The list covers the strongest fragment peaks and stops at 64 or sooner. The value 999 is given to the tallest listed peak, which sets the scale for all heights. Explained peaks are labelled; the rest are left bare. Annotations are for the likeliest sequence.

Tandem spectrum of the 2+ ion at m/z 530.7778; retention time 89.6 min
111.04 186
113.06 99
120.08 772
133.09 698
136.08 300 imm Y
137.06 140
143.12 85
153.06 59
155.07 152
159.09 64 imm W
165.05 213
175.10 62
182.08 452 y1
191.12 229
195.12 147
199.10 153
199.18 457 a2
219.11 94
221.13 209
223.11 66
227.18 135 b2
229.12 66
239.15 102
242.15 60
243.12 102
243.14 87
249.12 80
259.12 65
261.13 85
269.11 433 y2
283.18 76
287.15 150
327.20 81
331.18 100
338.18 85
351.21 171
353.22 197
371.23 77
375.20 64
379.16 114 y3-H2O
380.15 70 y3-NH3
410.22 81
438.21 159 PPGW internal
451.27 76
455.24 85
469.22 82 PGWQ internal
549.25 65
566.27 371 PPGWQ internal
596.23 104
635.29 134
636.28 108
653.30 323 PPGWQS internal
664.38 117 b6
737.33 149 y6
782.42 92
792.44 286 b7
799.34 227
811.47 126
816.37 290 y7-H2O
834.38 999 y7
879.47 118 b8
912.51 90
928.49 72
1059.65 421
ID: ILPPGWQSY
Conf.: almost certain, 99%
Mods: none | Intensity explained: 42% | Bond coverage: 5 of 8 | Source protein: Growth arrest-specific protein 7 (GAS7, O60861) | Neutral mass: 1059.541 Da | Order not shown by the fragments: P4-W6

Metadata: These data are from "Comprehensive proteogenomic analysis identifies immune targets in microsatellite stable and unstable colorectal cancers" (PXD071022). Biological source: Homo sapiens. Recorded for this sample: material: primary tumor tissue (colon); clinical group: colorectal adenocarcinoma; extract: HLA class I peptides (W6/32 immunoprecipitation). Data were acquired on peptides that had not been treated with a protease. Measurements were performed with Orbitrap Ascend as the instrument.